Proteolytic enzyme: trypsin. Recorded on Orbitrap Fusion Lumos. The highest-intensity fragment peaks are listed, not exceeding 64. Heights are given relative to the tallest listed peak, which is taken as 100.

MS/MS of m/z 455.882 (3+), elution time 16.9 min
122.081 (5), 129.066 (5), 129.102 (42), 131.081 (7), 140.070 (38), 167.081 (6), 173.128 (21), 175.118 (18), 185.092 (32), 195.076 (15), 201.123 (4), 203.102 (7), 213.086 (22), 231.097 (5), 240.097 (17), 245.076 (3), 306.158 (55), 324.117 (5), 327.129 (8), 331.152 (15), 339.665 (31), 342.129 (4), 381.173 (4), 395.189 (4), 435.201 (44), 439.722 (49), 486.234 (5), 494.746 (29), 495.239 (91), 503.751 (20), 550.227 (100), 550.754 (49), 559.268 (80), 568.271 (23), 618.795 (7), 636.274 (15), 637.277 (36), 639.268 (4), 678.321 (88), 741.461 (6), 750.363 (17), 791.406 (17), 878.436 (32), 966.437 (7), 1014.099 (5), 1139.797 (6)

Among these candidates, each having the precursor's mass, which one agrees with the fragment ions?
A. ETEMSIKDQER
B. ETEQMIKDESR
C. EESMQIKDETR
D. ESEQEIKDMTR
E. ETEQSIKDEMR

E - ETEQSIKDEMR. Matches (b and y ions) = 5 for A, 7 for B, 2 for C, 2 for D and 13 for E.

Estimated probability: 99%
Fragment annotation: 173.128 is SI-CO internal | 175.118 is y1 | 201.123 is SI internal | 203.102 is a2 | 213.086 is b2-H2O | 231.097 is b2 | 245.076 is DE internal | 306.158 is y2 | 331.152 is y5-NH3^2 | 339.665 is y5^2 | 342.129 is b3-H2O | 435.201 is y3 | 439.722 is y7^2 | 494.746 is y8-H2O^2 | 495.239 is y8-NH3^2 | 503.751 is y8^2 | 550.227 is y4 | 559.268 is y9-H2O^2 | 568.271 is y9^2 | 618.795 is y10^2 | 678.321 is y5 | 791.406 is y6 | 878.436 is y7